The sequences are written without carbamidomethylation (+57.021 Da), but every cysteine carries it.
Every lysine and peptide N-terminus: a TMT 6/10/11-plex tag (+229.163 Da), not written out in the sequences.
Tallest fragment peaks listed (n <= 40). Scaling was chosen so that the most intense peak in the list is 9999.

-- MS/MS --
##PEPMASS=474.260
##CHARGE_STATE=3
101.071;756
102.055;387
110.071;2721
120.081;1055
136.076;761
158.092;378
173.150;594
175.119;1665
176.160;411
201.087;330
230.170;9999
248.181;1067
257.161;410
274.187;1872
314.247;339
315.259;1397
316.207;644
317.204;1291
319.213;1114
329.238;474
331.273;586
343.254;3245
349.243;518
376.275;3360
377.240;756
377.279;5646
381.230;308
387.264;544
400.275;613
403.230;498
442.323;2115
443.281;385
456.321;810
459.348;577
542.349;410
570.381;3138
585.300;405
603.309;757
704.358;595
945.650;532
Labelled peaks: 101.071 Imm-Q, 102.055 Imm-E, 158.092 y1-NH3, 175.119 y1, 230.170 tag ion, 257.161 y2-NH3, 274.187 y2, 315.259 a1, 343.254 b1, 403.230 y3, 442.323 b2, 570.381 b3, 585.300 y5-H2O, 603.309 y5, 704.358 y6
Best match: IVQM(ox)TEAEVR, confident, 99%
Modifications: oxidation on M4 | Monoisotopic mass: 1419.7595 Da | Bonds covered: 8 of 9 | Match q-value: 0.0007 | Protein match: Serine/threonine-protein phosphatase PP1-beta catalytic subunit (PPP1CB, P62140) | Taxon: Homo sapiens | Residues the ladder does not order: E6-A7

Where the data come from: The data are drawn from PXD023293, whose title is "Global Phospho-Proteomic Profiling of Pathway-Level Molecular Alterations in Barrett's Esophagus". The sample was taken from Homo sapiens. Sample details: material: esophageal biopsy; multiplexed: Barrett's esophagus, paired adjacent normal and non-Barrett's control biopsies. The digesting enzyme was trypsin. MS/MS acquired on Q Exactive HF-X. The software merged each recognised isotope cluster into one peak at charge 1.